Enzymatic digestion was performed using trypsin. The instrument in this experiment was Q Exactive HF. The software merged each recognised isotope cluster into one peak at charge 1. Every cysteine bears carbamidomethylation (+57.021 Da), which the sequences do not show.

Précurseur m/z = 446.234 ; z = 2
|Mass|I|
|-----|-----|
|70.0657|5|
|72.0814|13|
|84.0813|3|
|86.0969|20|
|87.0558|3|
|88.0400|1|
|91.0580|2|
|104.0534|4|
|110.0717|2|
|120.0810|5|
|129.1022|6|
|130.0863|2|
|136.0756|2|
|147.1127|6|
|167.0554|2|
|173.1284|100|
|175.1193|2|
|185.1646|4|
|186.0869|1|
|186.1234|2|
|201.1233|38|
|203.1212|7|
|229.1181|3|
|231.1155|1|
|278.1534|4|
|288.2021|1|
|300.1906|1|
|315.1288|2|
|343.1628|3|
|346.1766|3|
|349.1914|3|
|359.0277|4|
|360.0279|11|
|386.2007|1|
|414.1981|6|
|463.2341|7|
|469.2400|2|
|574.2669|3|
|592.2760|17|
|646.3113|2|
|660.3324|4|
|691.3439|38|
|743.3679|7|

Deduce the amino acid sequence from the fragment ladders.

The precursor, m/z 446.234 with charge state 2+, has neutral mass 890.453 Da.

y ions, from the C-terminus, starting at water plus a proton (19.018):
y1 147.1127: +128.0949 = K
y2 278.1534: +131.0407 = M
y3 349.1914: +71.0380 = A
y4 463.2341: +114.0427 = N
y5 592.2760: +129.0419 = E
y6 691.3439: +99.0679 = V
Whole peptide (MH+) minus the last y ion: 200.12 = possibly L/I + S, or T + V (order not shown)

For the b series, read from the N-terminus and start from a proton (1.007):
b2 201.1233: +200.1160 = possibly L/I + S, or T + V (order not shown)
b3 300.1906: +99.0673 = V

These steps get as far as {200.1160}VENAMK, leaving the gaps open.

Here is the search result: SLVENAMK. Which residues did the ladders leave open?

SL accounts for the 200.1160 gap (calc. 200.116).
The peptide's calculated mass is 890.453 Da.

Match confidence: high
Fragment matches: {"173.1284": "a2", "691.3439": "y6", "201.1233": "b2", "86.0969": "Imm-L/I", "592.2760": "y5", "72.0814": "Imm-V", "463.2341": "y4", "414.1981": "int VENA", "129.1022": "y1-H2O", "147.1127": "y1", "278.1534": "y2", "104.0534": "Imm-M", "84.0813": "Imm-K-NH3", "343.1628": "int VEN", "229.1181": "int VE", "87.0558": "Imm-N", "574.2669": "y5-H2O", "346.1766": "y6++", "349.1914": "y3", "315.1288": "int ENA", "130.0863": "y1-NH3", "300.1906": "b3", "186.0869": "int NA"}